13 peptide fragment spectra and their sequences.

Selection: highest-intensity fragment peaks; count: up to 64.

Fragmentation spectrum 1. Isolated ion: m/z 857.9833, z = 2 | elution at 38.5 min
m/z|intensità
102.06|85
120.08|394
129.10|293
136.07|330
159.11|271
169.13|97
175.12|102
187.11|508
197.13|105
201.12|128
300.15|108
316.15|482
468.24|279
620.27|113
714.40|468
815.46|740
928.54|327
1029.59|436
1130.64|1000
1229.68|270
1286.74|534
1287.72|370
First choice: SVELGVTTITPLLSER
Conf.: 0.99
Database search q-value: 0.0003 | Taxon: Vibrio cholerae
What each peak is: 102.06 imm. E; 159.11 a2; 175.12 y1; 187.11 b2; 201.12 int VT; 300.15 int ELG; 316.15 b3; 468.24 b5-H2O; 714.40 y6; 815.46 y7; 928.54 y8; 1029.59 y9; 1130.64 y10; 1286.74 y12

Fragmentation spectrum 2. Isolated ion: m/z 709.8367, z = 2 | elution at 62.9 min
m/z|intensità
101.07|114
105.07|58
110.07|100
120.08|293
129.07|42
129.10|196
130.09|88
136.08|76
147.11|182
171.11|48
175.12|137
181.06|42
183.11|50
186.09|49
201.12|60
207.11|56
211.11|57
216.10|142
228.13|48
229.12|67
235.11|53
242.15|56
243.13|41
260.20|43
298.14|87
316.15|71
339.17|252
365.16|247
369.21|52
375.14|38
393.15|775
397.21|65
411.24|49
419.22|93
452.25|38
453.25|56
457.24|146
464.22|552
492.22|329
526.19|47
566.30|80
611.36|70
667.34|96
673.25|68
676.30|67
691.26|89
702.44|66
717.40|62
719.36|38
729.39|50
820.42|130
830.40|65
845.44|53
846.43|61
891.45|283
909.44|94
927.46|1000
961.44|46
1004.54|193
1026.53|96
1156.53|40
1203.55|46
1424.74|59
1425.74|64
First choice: SQLEDGIWDNNK
Conf.: 0.90
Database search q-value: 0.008 | Taxon: Vibrio cholerae
What each peak is: 101.07 imm. Q; 129.10 y1-H2O; 130.09 y1-NH3; 147.11 y1; 216.10 b2; 676.30 y5; 961.44 y8

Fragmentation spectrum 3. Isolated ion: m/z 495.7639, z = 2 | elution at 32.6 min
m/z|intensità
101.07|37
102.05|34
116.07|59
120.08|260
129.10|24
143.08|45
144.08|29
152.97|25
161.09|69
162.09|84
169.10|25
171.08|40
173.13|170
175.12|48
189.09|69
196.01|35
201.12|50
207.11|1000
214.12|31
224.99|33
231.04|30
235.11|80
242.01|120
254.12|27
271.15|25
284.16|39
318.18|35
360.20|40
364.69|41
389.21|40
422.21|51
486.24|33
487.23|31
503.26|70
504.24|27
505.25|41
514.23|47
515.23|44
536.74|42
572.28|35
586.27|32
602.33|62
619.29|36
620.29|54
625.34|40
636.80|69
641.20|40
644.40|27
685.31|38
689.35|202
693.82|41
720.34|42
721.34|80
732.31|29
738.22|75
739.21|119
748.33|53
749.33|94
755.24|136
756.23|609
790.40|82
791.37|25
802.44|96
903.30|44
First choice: STLSVNAGGGK
Conf.: 0.90
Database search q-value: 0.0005 | Taxon: Vibrio cholerae
What each peak is: 129.10 y1-H2O; 161.09 a2; 171.08 b2-H2O; 189.09 b2; 284.16 b3-H2O; 318.18 y4; 389.21 y5; 503.26 y6; 689.35 y8; 802.44 y9

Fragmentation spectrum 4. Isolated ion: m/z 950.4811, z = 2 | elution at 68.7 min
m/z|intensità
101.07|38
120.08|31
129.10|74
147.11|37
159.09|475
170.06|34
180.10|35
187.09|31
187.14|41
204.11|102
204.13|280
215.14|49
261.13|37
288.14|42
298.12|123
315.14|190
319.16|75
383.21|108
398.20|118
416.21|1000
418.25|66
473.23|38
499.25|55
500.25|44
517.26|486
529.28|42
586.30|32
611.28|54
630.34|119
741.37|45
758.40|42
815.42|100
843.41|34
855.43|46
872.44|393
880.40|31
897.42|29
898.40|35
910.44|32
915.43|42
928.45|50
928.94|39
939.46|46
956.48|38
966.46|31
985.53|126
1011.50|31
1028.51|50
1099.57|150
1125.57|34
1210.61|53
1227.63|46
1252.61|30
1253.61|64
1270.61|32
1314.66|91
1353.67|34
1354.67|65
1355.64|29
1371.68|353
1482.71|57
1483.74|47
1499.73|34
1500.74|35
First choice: LTWQGSQNLGGQITPDGK
Conf.: 0.99
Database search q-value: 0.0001 | Taxon: Vibrio cholerae
What each peak is: 101.07 imm. Q; 129.10 y1-H2O; 147.11 y1; 159.09 imm. W; 187.14 a2; 204.13 y2; 215.14 b2; 288.14 int TW; 315.14 int WQ; 319.16 y3; 383.21 b3-H2O; 398.20 y4-H2O; 416.21 y4; 499.25 y5-H2O; 517.26 y5; 529.28 b4; 586.30 b5; 630.34 y6; 741.37 y7-NH3; 758.40 y7; 815.42 y8; 843.41 y16++; 872.44 y9; 897.42 b8-H2O; 898.40 b8-NH3; 915.43 b8; 985.53 y10; 1028.51 b9; 1099.57 y11; 1210.61 y12-NH3; 1227.63 y12; 1252.61 b12-H2O; 1270.61 b12; 1314.66 y13; 1353.67 y14-H2O; 1371.68 y14; 1482.71 y15-NH3; 1499.73 y15; 1500.74 y15 isotope

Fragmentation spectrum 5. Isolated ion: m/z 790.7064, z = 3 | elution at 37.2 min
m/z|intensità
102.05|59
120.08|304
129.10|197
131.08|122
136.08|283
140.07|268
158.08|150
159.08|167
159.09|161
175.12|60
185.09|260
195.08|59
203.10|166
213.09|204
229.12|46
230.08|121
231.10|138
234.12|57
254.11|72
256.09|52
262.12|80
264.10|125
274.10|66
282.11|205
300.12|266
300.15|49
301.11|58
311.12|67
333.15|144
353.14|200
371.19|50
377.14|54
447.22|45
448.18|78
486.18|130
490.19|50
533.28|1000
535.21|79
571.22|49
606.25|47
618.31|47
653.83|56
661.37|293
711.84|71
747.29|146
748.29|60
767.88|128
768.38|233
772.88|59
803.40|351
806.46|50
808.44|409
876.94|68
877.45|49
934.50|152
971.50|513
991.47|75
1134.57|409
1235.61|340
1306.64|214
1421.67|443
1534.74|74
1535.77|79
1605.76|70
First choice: ETSADNFAIDATYYFKPNFR
Conf.: 0.99
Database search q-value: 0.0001 | Taxon: Vibrio cholerae
What each peak is: 102.05 a1; 120.08 imm. F; 131.08 int SA-CO; 136.08 imm. Y; 159.08 int SA; 175.12 y1; 203.10 a2; 213.09 b2-H2O; 229.12 int ID; 230.08 int DN; 231.10 b2; 234.12 int NF-CO; 256.09 int SAD-H2O; 262.12 int NF; 274.10 int SAD; 300.12 b3-H2O; 301.11 int ADN; 333.15 int NFA; 371.19 int AIDA; 377.14 int DNF; 447.22 int FAID; 448.18 int ADNF; 486.18 b5-H2O; 533.28 y4; 618.31 y9++; 653.83 y10++; 661.37 y5; 747.29 b7-H2O; 767.88 y12++; 768.38 y12++ isotope; 803.40 y13++; 808.44 y6; 876.94 y14++; 971.50 y7; 991.47 y16++; 1134.57 y8; 1235.61 y9; 1306.64 y10; 1421.67 y11; 1534.74 y12

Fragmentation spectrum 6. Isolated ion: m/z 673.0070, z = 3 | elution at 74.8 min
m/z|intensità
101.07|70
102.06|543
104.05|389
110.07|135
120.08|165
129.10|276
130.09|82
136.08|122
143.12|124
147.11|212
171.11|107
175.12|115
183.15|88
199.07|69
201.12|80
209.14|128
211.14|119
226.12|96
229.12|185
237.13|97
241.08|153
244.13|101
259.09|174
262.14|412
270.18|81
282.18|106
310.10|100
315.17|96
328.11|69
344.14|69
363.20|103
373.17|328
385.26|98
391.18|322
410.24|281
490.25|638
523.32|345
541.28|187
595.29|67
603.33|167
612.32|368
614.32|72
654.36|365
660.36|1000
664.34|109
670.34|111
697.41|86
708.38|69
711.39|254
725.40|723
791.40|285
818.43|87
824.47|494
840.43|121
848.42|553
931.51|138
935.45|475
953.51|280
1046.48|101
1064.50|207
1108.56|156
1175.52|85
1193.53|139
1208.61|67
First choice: IPLAQMAVEESGMGIVEDK
Conf.: 0.99
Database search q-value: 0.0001 | Taxon: Vibrio cholerae
What each peak is: 101.07 imm. Q; 102.06 imm. E; 104.05 imm. M; 129.10 y1-H2O; 130.09 y1-NH3; 143.12 int AV-CO; 147.11 y1; 171.11 int AV; 183.15 a2; 201.12 int VE-CO; 211.14 b2; 229.12 int VE; 241.08 int EE-H2O; 244.13 y2-H2O; 259.09 int EE; 262.14 y2; 270.18 int GIV; 282.18 int PLA; 344.14 int VED; 373.17 y3-H2O; 391.18 y3; 410.24 int PLAQ; 490.25 y4; 523.32 b5; 541.28 int PLAQM; 603.33 y5; 612.32 int PLAQMA; 654.36 b6; 660.36 y6; 697.41 a7; 708.38 b7-NH3; 725.40 b7; 791.40 y7; 824.47 b8; 848.42 y8; 935.45 y9; 953.51 b9; 1046.48 y10-H2O; 1064.50 y10; 1175.52 y11-H2O; 1193.53 y11; 1208.61 b12-H2O

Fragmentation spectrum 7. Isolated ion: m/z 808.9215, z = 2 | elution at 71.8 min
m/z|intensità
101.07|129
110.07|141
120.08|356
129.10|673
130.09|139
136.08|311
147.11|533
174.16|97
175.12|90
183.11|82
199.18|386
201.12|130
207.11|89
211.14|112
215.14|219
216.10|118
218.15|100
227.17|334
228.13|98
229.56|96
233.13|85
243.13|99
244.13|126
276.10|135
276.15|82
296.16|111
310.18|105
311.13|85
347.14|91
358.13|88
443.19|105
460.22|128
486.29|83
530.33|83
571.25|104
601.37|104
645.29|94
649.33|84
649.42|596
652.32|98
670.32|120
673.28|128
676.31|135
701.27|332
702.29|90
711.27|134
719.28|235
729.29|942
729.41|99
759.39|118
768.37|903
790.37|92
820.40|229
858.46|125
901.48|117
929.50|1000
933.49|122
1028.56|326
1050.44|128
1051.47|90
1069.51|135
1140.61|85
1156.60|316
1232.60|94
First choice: ELAM(ox)QVAEQAQALAK
Conf.: 0.99
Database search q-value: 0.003 | Taxon: Vibrio cholerae
What each peak is: 101.07 imm. Q; 129.10 y1-H2O; 130.09 y1-NH3; 147.11 y1; 201.12 y2-NH3; 215.14 a2; 218.15 y2; 243.13 b2; 296.16 b3-H2O; 347.14 int AM(ox)Q; 443.19 b4-H2O; 530.33 y5; 571.25 b5-H2O; 601.37 y6; 670.32 b6-H2O; 729.41 y7; 858.46 y8; 929.50 y9; 1028.56 y10; 1069.51 b10-H2O

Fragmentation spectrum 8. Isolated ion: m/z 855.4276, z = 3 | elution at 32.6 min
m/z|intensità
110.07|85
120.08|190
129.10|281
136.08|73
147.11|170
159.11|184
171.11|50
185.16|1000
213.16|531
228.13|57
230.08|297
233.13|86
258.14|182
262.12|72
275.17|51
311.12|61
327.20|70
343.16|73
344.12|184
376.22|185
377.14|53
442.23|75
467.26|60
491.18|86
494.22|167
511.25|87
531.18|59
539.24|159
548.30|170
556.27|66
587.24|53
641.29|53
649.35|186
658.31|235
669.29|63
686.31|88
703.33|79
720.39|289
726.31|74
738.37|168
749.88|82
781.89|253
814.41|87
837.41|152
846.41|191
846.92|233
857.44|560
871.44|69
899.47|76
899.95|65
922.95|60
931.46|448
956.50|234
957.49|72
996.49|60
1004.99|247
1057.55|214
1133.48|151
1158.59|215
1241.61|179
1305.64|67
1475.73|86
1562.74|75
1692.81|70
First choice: VLNDNFGIESGLM(ox)TTVHATTATQK
Conf.: 0.99
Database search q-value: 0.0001 | Taxon: Vibrio cholerae
What each peak is: 110.07 imm. H; 120.08 imm. F; 129.10 y1-H2O; 147.11 y1; 171.11 int GI; 185.16 a2; 213.16 b2; 228.13 int LN; 230.08 int ND; 258.14 y2-NH3; 262.12 int NF; 275.17 y2; 327.20 b3; 343.16 int LND; 344.12 int NDN; 376.22 y3; 377.14 int DNF; 442.23 b4; 491.18 int NDNF; 539.24 b5-NH3; 548.30 y5; 556.27 b5; 649.35 y6; 686.31 b6-NH3; 703.33 b6; 720.39 y7; 738.37 y14++; 781.89 y15++; 814.41 y16-CH4SO++; 837.41 y16-H2O++; 846.41 y16++; 846.92 y16++ isotope; 857.44 y8; 899.47 y18-CH4SO++; 922.95 b17++; 931.46 y18++; 956.50 y9; 996.49 y19-NH3++; 1004.99 y19++; 1057.55 y10; 1158.59 y11; 1241.61 b12-H2O; 1305.64 y12; 1475.73 y14

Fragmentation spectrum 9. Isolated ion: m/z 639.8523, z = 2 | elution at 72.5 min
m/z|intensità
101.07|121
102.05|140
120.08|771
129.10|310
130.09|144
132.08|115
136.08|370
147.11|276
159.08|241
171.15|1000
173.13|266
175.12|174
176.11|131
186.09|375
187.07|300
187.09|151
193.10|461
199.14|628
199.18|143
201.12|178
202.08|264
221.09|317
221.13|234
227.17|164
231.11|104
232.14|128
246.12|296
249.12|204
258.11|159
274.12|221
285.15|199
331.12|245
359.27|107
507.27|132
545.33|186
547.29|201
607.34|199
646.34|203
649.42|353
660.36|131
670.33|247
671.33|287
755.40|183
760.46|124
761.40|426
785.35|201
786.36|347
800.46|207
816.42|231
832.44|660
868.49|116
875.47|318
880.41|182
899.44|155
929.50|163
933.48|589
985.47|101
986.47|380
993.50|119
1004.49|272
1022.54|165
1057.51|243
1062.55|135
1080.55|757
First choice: VVFTATDADVIK
Conf.: 0.99
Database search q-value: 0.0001 | Taxon: Vibrio cholerae
What each peak is: 120.08 imm. F; 129.10 y1-H2O; 130.09 y1-NH3; 147.11 y1; 171.15 a2; 199.14 b2; 359.27 y3; 545.33 y5; 660.36 y6; 761.40 y7; 832.44 y8; 933.48 y9; 1062.55 y10-H2O; 1080.55 y10

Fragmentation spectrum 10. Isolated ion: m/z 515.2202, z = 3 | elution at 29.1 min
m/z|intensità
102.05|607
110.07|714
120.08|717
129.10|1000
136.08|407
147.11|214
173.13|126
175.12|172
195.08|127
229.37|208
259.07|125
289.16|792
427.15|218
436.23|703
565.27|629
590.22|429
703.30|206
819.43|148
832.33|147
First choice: SSHDYLEM(ox)EFGGR
Conf.: 0.99
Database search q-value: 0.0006 | Taxon: Vibrio cholerae
What each peak is: 102.05 imm. E; 110.07 imm. H; 120.08 imm. F; 136.08 imm. Y; 175.12 y1; 289.16 y3; 427.15 b4; 436.23 y4; 565.27 y5; 590.22 b5; 703.30 b6; 832.33 b7

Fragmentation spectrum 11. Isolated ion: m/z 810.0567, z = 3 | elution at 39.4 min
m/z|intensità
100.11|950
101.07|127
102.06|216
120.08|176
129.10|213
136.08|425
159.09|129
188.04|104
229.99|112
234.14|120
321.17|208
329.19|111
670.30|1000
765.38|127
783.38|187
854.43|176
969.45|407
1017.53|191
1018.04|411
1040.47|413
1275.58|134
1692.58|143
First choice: GM(ox)LGVQGGEITSELADALGYESSK
Conf.: 0.90
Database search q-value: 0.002 | Taxon: Vibrio cholerae
What each peak is: 101.07 imm. Q; 102.06 imm. E; 129.10 y1-H2O; 136.08 imm. Y; 234.14 y2; 321.17 y3; 670.30 y6; 765.38 y7-H2O; 783.38 y7; 854.43 y8; 969.45 y9; 1040.47 y10; 1275.58 b13

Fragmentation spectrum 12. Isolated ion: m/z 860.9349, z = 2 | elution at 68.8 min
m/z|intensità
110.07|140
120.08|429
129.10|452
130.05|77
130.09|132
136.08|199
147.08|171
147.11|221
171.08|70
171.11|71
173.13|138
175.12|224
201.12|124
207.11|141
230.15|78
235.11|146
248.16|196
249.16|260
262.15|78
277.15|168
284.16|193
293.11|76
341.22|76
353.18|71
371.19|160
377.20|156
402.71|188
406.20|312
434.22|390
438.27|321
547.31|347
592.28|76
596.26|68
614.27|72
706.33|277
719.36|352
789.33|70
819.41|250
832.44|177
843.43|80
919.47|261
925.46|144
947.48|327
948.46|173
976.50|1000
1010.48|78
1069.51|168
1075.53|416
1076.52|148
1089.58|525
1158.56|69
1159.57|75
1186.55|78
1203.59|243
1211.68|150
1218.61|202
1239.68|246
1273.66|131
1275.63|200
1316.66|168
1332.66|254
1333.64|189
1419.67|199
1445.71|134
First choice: ISTSGGELGSLGDIGETK
Conf.: 0.99
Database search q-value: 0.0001 | Taxon: Vibrio cholerae
What each peak is: 129.10 y1-H2O; 130.09 y1-NH3; 147.11 y1; 171.11 int LG; 173.13 a2; 201.12 b2; 230.15 y2-H2O; 248.16 y2; 284.16 b3-H2O; 371.19 b4-H2O; 377.20 y3; 434.22 y4; 547.31 y5; 614.27 b7-H2O; 719.36 y7; 832.44 y8; 919.47 y9; 976.50 y10; 1089.58 y11; 1218.61 y12; 1275.63 y13; 1332.66 y14; 1419.67 y15

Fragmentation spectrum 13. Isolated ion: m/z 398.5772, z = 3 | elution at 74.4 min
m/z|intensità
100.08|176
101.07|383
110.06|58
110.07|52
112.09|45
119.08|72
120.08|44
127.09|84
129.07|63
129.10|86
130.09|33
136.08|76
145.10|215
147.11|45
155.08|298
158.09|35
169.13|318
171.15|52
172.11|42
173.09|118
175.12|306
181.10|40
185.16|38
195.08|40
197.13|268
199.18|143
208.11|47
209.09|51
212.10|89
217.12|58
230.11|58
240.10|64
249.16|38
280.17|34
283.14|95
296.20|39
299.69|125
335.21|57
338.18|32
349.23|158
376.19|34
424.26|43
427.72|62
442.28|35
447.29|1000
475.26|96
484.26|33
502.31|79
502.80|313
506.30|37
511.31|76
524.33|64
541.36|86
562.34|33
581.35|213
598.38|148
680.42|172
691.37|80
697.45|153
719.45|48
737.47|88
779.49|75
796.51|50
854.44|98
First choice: ATQPVVGPLRR
Conf.: 0.99
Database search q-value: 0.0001 | Taxon: Vibrio cholerae
What each peak is: 101.07 imm. Q; 112.09 imm. R-NH3; 145.10 a2; 155.08 b2-H2O; 158.09 y1-NH3; 169.13 int PV-CO; 173.09 b2; 175.12 y1; 197.13 int PV; 212.10 int TQ-H2O; 230.11 int TQ; 283.14 b3-H2O; 296.20 int PVV; 299.69 y5++; 349.23 y6++; 424.26 int GPLR; 447.29 y8++; 502.80 y9-NH3++; 511.31 y9++; 524.33 y4-NH3; 541.36 y4; 581.35 y5-NH3; 598.38 y5; 680.42 y6-NH3; 697.45 y6; 779.49 y7-NH3; 796.51 y7

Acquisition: Sample organism: Vibrio cholerae O1 biovar El Tor str. N16961. Anti-FLAG co-immunoprecipitation from mid-log LB cultures; SP3 cleanup, reduction, alkylation, trypsin digestion; nanoLC on Acclaim PepMap C18 (50 cm) coupled to Q Exactive Plus; Proteome Discoverer SequestHT search. Sample conditions: material: cell lysate immunoprecipitate; genotype: wild type with empty vector control; treatment: anti-FLAG pull-down; medium: LB; time: mid-log phase. Peptides were produced with trypsin as the protease. Acquisition: HCD on Q Exactive Plus.